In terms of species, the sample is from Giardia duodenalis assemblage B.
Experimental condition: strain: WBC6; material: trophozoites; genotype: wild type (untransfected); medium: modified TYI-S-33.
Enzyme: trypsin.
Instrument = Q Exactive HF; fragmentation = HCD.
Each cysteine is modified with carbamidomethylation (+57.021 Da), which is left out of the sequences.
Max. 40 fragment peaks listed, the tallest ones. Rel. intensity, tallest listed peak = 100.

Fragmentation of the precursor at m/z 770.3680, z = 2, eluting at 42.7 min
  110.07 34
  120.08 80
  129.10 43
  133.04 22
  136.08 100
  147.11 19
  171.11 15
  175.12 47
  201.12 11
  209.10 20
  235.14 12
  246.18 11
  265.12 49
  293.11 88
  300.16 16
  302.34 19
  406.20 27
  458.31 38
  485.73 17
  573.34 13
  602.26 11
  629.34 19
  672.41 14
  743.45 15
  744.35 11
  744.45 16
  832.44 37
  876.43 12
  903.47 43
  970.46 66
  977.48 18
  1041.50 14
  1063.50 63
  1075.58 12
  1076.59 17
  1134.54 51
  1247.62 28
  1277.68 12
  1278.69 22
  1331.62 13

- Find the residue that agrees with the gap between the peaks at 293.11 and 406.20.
  Here the gap is 113.09, a match for leucine or isoleucine (L/I) with its residue mass of 113.08.

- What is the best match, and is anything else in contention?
  YELACACVDGLLR (secure, 99%)

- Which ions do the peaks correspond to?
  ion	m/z
y1	175.12
y4	458.31
y5	573.34
y6	672.41
y7	832.44
y8	903.47
y9	1063.50
y10	1134.54
y11	1247.62
b2	293.11
b3	406.20
a2	265.12
int(GL)	171.11
immonium C(cam)	133.04
immonium Y	136.08

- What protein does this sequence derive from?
  Cilia- and flagella-associated protein 52 (QR46_1746, A0A132NVZ5), residues 586 to 598.

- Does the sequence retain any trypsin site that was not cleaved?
  None.

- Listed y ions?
  y1, y4, y5, y6, y7, y8, y9, y10 and y11.

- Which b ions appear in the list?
  b2 and b3.